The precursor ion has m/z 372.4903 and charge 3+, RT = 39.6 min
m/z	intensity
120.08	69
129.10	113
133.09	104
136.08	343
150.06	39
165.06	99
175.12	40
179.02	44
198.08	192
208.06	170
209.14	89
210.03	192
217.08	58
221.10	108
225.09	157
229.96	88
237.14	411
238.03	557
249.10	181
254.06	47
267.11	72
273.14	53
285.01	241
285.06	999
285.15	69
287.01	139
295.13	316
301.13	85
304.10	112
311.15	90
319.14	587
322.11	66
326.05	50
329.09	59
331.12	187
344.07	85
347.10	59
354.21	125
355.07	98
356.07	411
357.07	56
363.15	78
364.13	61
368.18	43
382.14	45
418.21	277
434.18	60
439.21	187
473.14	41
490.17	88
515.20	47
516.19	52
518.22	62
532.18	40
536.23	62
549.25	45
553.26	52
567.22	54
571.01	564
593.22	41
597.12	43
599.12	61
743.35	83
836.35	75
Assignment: DEHQGMVHY - 99%
Calculated monoisotopic mass: 1114.4502 Da
Bonds covered: 4 of 8
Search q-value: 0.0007
From protein: Phospholipid-transporting ATPase ABCA3 (ABCA3, Q99758)
Location: 1642-1650
Residues whose order the peaks leave open: D1-H3, Q4-G5, H8-Y9
What each peak is: 319.14 = y2, 418.21 = y3, 549.25 = y4, 382.14 = b3, 567.22 = b5, 301.13 = y2-H2O, 364.13 = b3-H2O, 217.08 = a2, 136.08 = imm Y

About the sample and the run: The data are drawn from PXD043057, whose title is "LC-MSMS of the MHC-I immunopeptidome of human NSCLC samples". The sample was obtained from Homo sapiens. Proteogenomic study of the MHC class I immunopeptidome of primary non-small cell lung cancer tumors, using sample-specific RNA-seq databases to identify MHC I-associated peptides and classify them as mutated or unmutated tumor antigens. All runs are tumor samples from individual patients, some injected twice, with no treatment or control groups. The sample: material: lung tumor tissue; clinical group: non-small cell lung carcinoma; extract: MHC class I immunoprecipitation (W6/32), eluted peptides. There was no protease digestion in this experiment. Analysis was carried out on orbitrap.